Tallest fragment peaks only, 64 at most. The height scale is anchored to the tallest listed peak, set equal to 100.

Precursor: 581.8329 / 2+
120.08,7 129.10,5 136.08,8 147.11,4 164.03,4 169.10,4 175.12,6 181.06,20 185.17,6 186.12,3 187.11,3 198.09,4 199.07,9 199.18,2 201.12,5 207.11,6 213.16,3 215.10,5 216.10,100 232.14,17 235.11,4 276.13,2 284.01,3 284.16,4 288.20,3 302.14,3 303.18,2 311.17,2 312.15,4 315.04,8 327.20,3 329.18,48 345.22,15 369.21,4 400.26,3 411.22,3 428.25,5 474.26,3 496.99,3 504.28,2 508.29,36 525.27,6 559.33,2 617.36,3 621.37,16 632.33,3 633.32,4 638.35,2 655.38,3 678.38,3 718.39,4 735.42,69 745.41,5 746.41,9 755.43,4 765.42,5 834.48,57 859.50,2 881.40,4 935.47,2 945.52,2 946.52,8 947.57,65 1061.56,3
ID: SQLVNLYLGR (prob. 99%)
Molecular formula: C52H87N15O15
Mass error: +0.5 ppm
Intensity explained: 75%
Protein match: Ribosome quality control complex subunit TCF25 (TCF25, Q9BQ70)
Protein positions: 496-505
Taxon: Homo sapiens
Precursor neutral mass: 1161.651 Da
Residues whose order the peaks leave open: S1-Q2
Peak assignments: 136.08 -> imm Y | 175.12 -> y1 | 185.17 -> int(LV-CO) | 198.09 -> b2-H2O | 199.07 -> b2-NH3 | 213.16 -> int(LV) | 216.10 -> b2 | 232.14 -> y2 | 311.17 -> b3-H2O | 312.15 -> b3-NH3 | 327.20 -> int(LVN) | 329.18 -> b3 | 345.22 -> y3 | 400.26 -> a4 | 411.22 -> b4-NH3 | 428.25 -> b4 | 504.28 -> int(NLYL) | 508.29 -> y4 | 525.27 -> b5-NH3 | 621.37 -> y5 | 638.35 -> b6-NH3 | 655.38 -> b6 | 718.39 -> y6-NH3 | 735.42 -> y6 | 834.48 -> y7 | 947.57 -> y8

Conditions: Species of origin: Homo sapiens. The method of fragmentation was HCD.